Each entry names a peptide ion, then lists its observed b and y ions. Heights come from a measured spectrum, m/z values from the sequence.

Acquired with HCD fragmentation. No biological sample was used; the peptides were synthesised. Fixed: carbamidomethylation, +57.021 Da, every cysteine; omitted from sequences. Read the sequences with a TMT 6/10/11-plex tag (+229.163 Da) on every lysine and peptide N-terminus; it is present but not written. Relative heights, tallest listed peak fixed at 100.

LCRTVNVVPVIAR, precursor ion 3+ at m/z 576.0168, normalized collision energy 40
175.1190, 88 = y1;
246.1561, 7 = y2;
278.1843, 8 = y5²⁺;
330.1967, 9 = b3²⁺;
343.2543, 13 = b1;
359.2401, 10 = y3;
380.7205, 4 = b4²⁺;
430.2547, 5 = b5²⁺;
458.3085, 8 = y4;
487.2762, 50 = b6²⁺;
503.2849, 9 = b2;
536.8104, 51 = b7²⁺;
555.3613, 100 = y5;
586.3446, 63 = b8²⁺;
612.3828, 2 = y11²⁺;
634.8710, 22 = b9²⁺;
654.4297, 22 = y6;
684.4052, 28 = b10²⁺;
692.3981, 6 = y12²⁺;
740.9472, 3 = b11²⁺;
753.4981, 11 = y7;
776.4658, 8 = b12²⁺;
859.5021, 2 = b5;
867.5411, 20 = y8;
966.6095, 10 = y9;
973.5450, 11 = b6;
1067.6571, 12 = y10;
1072.6135, 6 = b7;
1171.6819, 9 = b8;
1367.8031, 5 = b10

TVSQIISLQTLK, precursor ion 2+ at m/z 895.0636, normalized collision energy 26
376.2757, 100 = y1;
758.4610, 100 = b5;
871.5450, 100 = b6;
918.5822, 100 = y6;
1031.6663, 100 = y7

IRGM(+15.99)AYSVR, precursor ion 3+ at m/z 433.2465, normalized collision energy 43
175.1190, 100 = y1;
250.1813, 15 = b2²⁺;
262.6450, 2 = y4²⁺;
274.1874, 20 = y2;
278.6920, 6 = b3²⁺;
343.2543, 22 = b1;
352.2097, 2 = b4²⁺;
361.2194, 58 = y3;
387.7283, 4 = b5²⁺;
469.2600, 5 = b6²⁺;
512.7760, 3 = b7²⁺;
524.2827, 42 = y4;
556.3768, 1 = b3;
595.3198, 34 = y5

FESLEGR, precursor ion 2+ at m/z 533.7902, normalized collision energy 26
175.1190, 15 = y1;
232.1404, 100 = y2;
377.2386, 7 = b1;
474.2671, 1 = y4;
506.2812, 15 = b2;
561.2991, 14 = y5;
593.3132, 8 = b3;
690.3417, 6 = y6;
706.3973, 11 = b4;
835.4399, 52 = b5;
892.4614, 8 = b6

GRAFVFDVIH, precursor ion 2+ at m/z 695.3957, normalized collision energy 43
156.0768, 100 = y1;
269.1608, 7 = y2;
380.7370, 2 = b5²⁺;
443.2928, 3 = b2;
454.2712, 3 = b6²⁺;
511.7847, 73 = b7²⁺;
514.3299, 1 = b3;
561.3189, 2 = b8²⁺;
661.3983, 3 = b4;
760.4667, 4 = b5;
907.5352, 4 = b6;
1022.5621, 91 = b7;
1121.6305, 6 = b8

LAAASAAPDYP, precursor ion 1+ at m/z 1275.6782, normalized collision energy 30
279.1339, 2 = y2;
343.2543, 12 = b1;
414.2914, 16 = b2;
485.3285, 25 = b3;
491.2137, 7 = y4;
556.3656, 31 = b4;
562.2507, 1 = y5;
643.3976, 44 = b5;
714.4348, 75 = b6;
785.4719, 100 = b7;
882.5247, 1 = b8;
997.5516, 33 = b9;
1160.6149, 11 = b10

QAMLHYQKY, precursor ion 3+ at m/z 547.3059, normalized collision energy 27
182.0812, 3 = y1;
358.2288, 3 = b1;
405.7283, 81 = b5²⁺;
415.7341, 7 = y4²⁺;
429.2659, 7 = b2;
484.2636, 26 = y5²⁺;
539.3391, 46 = y2;
540.8056, 4 = y6²⁺;
551.2892, 32 = b7²⁺;
560.3064, 34 = b3;
641.8444, 3 = y8²⁺;
667.3976, 68 = y3;
673.3904, 100 = b4;
810.4493, 20 = b5;
830.4610, 85 = y4;
967.5199, 8 = y5

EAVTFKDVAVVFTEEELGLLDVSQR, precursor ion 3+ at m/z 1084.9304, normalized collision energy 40
175.1190, 21 = y1;
359.2128, 26 = b1;
390.2096, 9 = y3;
430.2499, 26 = b2;
489.2780, 68 = y4;
529.3184, 21 = b3;
567.8498, 7 = b6²⁺;
604.3049, 7 = y5;
625.3633, 100 = b7²⁺;
630.3660, 13 = b4;
674.8975, 46 = b8²⁺;
710.4160, 90 = b9²⁺;
717.3890, 7 = y6;
759.9503, 49 = b10²⁺;
777.4344, 5 = b5;
809.4844, 33 = b11²⁺;
883.0187, 10 = b12²⁺;
887.4945, 20 = y8;
933.5425, 5 = b13²⁺;
1000.5786, 17 = y9;
1062.5851, 6 = b15²⁺;
1127.1063, 8 = b16²⁺;
1129.6212, 9 = y10;
1249.7192, 10 = b7;
1258.6637, 11 = y11;
1387.7063, 8 = y12;
1419.8248, 4 = b9;
1488.7540, 8 = y13;
1635.8224, 9 = y14;
1734.8909, 5 = y15

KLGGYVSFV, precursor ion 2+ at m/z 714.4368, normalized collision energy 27
265.1547, 12 = y2;
352.1867, 4 = y3;
407.7812, 3 = b4²⁺;
489.3128, 24 = b5²⁺;
538.8470, 86 = b6²⁺;
582.3631, 100 = b7²⁺;
587.4281, 7 = b1;
655.8973, 96 = b8²⁺;
700.5121, 3 = b2;
757.5336, 2 = b3;
814.5551, 2 = b4;
977.6184, 8 = b5;
1076.6869, 12 = b6;
1163.7189, 7 = b7

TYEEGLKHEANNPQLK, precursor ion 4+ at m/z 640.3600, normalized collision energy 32
309.2128, 1 = y3²⁺;
331.2179, 15 = b1;
357.7392, 20 = y4²⁺;
376.2757, 89 = y1;
472.9344, 24 = b8³⁺;
489.3598, 100 = y2;
494.2812, 14 = b2;
515.9486, 28 = b9³⁺;
539.6277, 11 = b10³⁺;
577.6420, 12 = b11³⁺;
615.6563, 6 = b12³⁺;
617.4184, 26 = y3;
623.3238, 21 = b3;
648.0072, 2 = b13³⁺